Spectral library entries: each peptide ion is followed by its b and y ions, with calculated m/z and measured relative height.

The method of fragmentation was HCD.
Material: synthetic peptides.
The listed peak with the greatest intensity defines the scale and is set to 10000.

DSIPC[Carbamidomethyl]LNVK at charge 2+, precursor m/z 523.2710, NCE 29
147.113 : 600 = y1 | 203.066 : 900 = b2 | 316.150 : 100 = b3 | 360.224 : 400 = y3 | 365.699 : 5498 = y6^2 | 422.241 : 400 = y7^2 | 473.308 : 500 = y4 | 633.339 : 700 = y5 | 730.392 : 10000 = y6 | 843.476 : 300 = y7

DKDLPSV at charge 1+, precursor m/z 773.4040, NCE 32
205.118 : 1100 = y2 | 244.129 : 1801 = b2 | 302.171 : 10000 = y3 | 359.156 : 7500 = b3 | 415.255 : 1500 = y4 | 472.240 : 8101 = b4 | 569.293 : 700 = b5 | 656.325 : 400 = b6 | 658.377 : 200 = y6

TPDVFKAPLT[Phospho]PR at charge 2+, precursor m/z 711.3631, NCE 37
175.119 : 1801 = y1 | 199.108 : 1300 = b2 | 272.172 : 10000 = y2 | 314.135 : 4800 = b3 | 413.203 : 2300 = b4 | 560.271 : 700 = b5 | 663.323 : 600 = y5 | 688.366 : 600 = b6 | 734.360 : 600 = y6 | 759.404 : 1100 = b7
862.455 : 400 = y7

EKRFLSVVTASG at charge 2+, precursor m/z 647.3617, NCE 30
163.071 : 6899 = y2 | 234.108 : 2000 = y3 | 335.156 : 2300 = y4 | 414.246 : 600 = b3 | 430.753 : 2300 = b7^2 | 434.225 : 900 = y5 | 480.287 : 3701 = b8^2 | 530.811 : 5498 = b9^2 | 533.293 : 300 = y6 | 566.330 : 7700 = b10^2
582.840 : 200 = y11^2 | 609.846 : 3101 = b11^2 | 674.398 : 1300 = b5 | 761.430 : 700 = b6 | 860.499 : 4500 = b7 | 959.567 : 10000 = b8 | 1060.615 : 2400 = b9 | 1131.652 : 2300 = b10

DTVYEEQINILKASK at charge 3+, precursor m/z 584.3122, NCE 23
217.082 : 1600 = b2 | 305.182 : 200 = y3 | 316.150 : 500 = b3 | 433.277 : 200 = y4 | 507.819 : 100 = y9^2 | 546.361 : 200 = y5 | 572.340 : 900 = y10^2 | 636.862 : 2400 = y11^2 | 718.393 : 10000 = y12^2 | 767.927 : 5200 = y13^2
773.488 : 300 = y7 | 886.572 : 200 = y8 | 1014.631 : 100 = y9

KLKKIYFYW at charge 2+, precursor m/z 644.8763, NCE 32
205.097 : 10000 = y1 | 242.186 : 1958 = b2 | 368.160 : 7630 = y2 | 370.281 : 2061 = b3 | 387.765 : 206 = b6^2 | 461.300 : 1649 = b7^2 | 498.376 : 1237 = b4 | 515.229 : 618 = y3 | 542.831 : 4534 = b8^2 | 611.460 : 1856 = b5
774.524 : 3608 = b6 | 791.376 : 206 = y5 | 919.471 : 1237 = y6 | 921.592 : 6185 = b7 | 1047.566 : 3196 = y7 | 1084.655 : 5773 = b8 | 1160.650 : 1546 = y8

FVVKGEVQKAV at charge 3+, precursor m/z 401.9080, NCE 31
118.086 : 1801 = y1 | 189.123 : 2700 = y2 | 247.144 : 3000 = b2 | 317.218 : 3999 = y3 | 380.224 : 600 = b7^2 | 429.756 : 10000 = y8^2 | 445.277 : 1899 = y4 | 479.290 : 6499 = y9^2 | 528.824 : 2000 = y10^2 | 531.329 : 500 = b5
544.345 : 1400 = y5 | 660.372 : 900 = b6 | 673.388 : 600 = y6 | 730.409 : 7002 = y7 | 759.440 : 500 = b7 | 858.504 : 3000 = y8

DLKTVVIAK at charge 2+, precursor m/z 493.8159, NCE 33
147.113 : 5298 = y1 | 218.150 : 4900 = y2 | 229.118 : 900 = b2 | 331.234 : 2400 = y3 | 357.213 : 500 = b3 | 379.760 : 3799 = y7^2 | 385.245 : 200 = b7^2 | 430.302 : 1700 = y4 | 436.302 : 2100 = y8^2 | 458.261 : 1000 = b4
529.371 : 2000 = y5 | 557.329 : 1000 = b5 | 630.419 : 10000 = y6 | 656.398 : 3000 = b6 | 758.513 : 4399 = y7 | 769.482 : 1000 = b7 | 840.519 : 200 = b8

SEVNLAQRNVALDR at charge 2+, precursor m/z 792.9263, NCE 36
175.119 : 10000 = y1 | 217.082 : 5527 = b2 | 290.146 : 789 = y2 | 316.150 : 1842 = b3 | 403.230 : 789 = y3 | 430.193 : 1842 = b4 | 474.267 : 1053 = y4 | 506.762 : 263 = b9^2 | 521.791 : 526 = y9^2 | 543.277 : 789 = b5
573.336 : 789 = y5 | 578.333 : 526 = y10^2 | 614.314 : 263 = b6 | 635.355 : 526 = y11^2 | 684.889 : 4211 = y12^2 | 687.378 : 1578 = y6 | 898.474 : 526 = b8 | 1012.517 : 789 = b9 | 1111.585 : 526 = b10 | 1182.623 : 789 = b11
1295.707 : 526 = b12 | 1410.734 : 3420 = b13

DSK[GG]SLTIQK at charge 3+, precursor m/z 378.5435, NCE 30
147.113 : 3301 = y1 | 194.631 : 300 = y3^2 | 203.066 : 1801 = b2 | 245.155 : 500 = y4^2 | 266.622 : 300 = b4^2 | 275.171 : 6201 = y2 | 388.255 : 3999 = y3 | 445.204 : 1000 = b3 | 489.303 : 10000 = y4 | 532.236 : 1000 = b4
602.387 : 1400 = y5 | 645.320 : 200 = b5 | 689.419 : 2300 = y6 | 746.368 : 200 = b6

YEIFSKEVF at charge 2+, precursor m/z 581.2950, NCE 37
166.086 : 3101 = y1 | 293.113 : 10000 = b2 | 406.197 : 900 = b3 | 522.292 : 1200 = y4 | 553.266 : 200 = b4 | 609.324 : 1600 = y5 | 640.298 : 100 = b5 | 756.393 : 1100 = y6 | 768.393 : 100 = b6 | 869.477 : 500 = y7
897.435 : 900 = b7 | 996.504 : 100 = b8

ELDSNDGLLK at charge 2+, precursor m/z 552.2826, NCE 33
147.113 : 4299 = y1 | 243.134 : 1100 = b2 | 260.197 : 4399 = y2 | 358.161 : 100 = b3 | 373.281 : 900 = y3 | 373.706 : 100 = y7^2 | 430.302 : 4600 = y4 | 545.329 : 3401 = y5 | 659.372 : 3999 = y6 | 746.404 : 6299 = y7
861.431 : 10000 = y8 | 974.515 : 600 = y9